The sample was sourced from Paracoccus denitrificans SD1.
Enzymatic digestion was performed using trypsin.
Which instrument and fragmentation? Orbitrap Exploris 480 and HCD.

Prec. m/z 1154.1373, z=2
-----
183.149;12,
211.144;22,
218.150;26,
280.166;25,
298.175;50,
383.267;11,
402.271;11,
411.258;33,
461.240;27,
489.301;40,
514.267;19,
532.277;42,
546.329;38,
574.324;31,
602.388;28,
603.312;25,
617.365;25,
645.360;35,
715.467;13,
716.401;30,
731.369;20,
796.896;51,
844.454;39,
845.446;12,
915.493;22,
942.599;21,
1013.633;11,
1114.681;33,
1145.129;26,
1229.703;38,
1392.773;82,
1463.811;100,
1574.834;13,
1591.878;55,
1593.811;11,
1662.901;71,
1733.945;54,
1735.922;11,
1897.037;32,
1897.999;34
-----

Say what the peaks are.
a2 at 183.149 | b2 at 211.144 | y2 at 218.150 | b3-H2O at 280.166 | b3 at 298.175 | a4 at 383.267 | y4 at 402.271 | b4 at 411.258 | internal PSLY at 461.240 | y5 at 489.301 | internal PSLYA at 532.277 | a5 at 546.329 | b5 at 574.324 | y6 at 602.388 | internal PSLYAA at 603.312 | a6 at 617.365 | b6 at 645.360 | y7 at 715.467 | b7 at 716.401 | b8 at 844.454 | b9 at 915.493 | y9 at 942.599 | y10 at 1013.633 | y11 at 1114.681 | prec-H2O++ at 1145.129 | y12 at 1229.703 | y13 at 1392.773 | y14 at 1463.811 | y15-NH3 at 1574.834 | y15 at 1591.878 | y16 at 1662.901 | y17 at 1733.945

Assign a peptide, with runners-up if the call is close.
LPSLYAAQAYDTANLLLSAIAK
Est. probability: 0.99

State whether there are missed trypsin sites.
No missed cleavages.

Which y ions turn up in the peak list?
y2, y4, y5, y6, y7, y9, y10, y11, y12, y13, y14, y15, y16 and y17.

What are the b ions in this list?
b2, b3, b4, b5, b6, b7, b8 and b9.

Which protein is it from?
Amino acid/amide ABC transporter substrate-binding protein, HAAT family (Pden_5095, A1BCB1), residues 289 to 310.